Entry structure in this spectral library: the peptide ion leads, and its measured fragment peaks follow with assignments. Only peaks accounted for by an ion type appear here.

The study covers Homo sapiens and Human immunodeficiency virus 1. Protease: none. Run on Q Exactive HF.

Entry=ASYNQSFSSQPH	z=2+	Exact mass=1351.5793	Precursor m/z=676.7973
mz|Relative|annotation
101.071|70|imm(Q)
110.071|139|imm(H)
120.081|94|imm(F)
136.076|1000|imm(Y)
156.077|187|y1
159.076|83|b2
235.119|295|y2-H2O
243.109|149|NQ internal
253.130|996|y2
278.114|259|YN internal
304.129|203|b3-H2O
364.161|90|y3-NH3
436.183|106|b4
468.220|167|y4
547.215|74|b5-NH3
555.252|419|y5
564.241|97|b5
702.320|397|y6
789.351|671|y7
900.383|176|y8-NH3
917.410|143|y8
1014.426|77|y9-NH3
1031.452|254|y9
//
Posterior probability: 99%

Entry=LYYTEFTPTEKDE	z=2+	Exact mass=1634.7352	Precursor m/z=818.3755
mz|Relative|annotation
120.081|88|imm(F)
136.076|1000|imm(Y)
231.098|55|TE internal
237.123|76|YT-CO internal
247.108|85|YT-H2O internal
249.159|980|a2
263.088|53|y2
265.118|113|YT internal
277.154|677|b2
310.140|49|PTE-H2O internal
328.150|56|PTE internal
376.150|63|YTE-H2O internal
378.166|49|TEF internal
391.182|227|y3
394.161|67|YTE internal
440.218|60|b3
456.245|226|PTEK internal
520.224|87|y4
523.255|59|b4-H2O
571.271|88|PTEKD internal
621.271|59|y5
652.297|58|b5-H2O
700.313|75|y6-H2O
718.324|929|y6
948.430|107|y8-H2O
966.440|423|y8
1077.470|48|y9-H2O
1095.483|187|y9
1178.519|79|y10-H2O
1196.530|433|y10
1341.581|54|y11-H2O
1359.594|484|y11
//
Posterior probability: 99%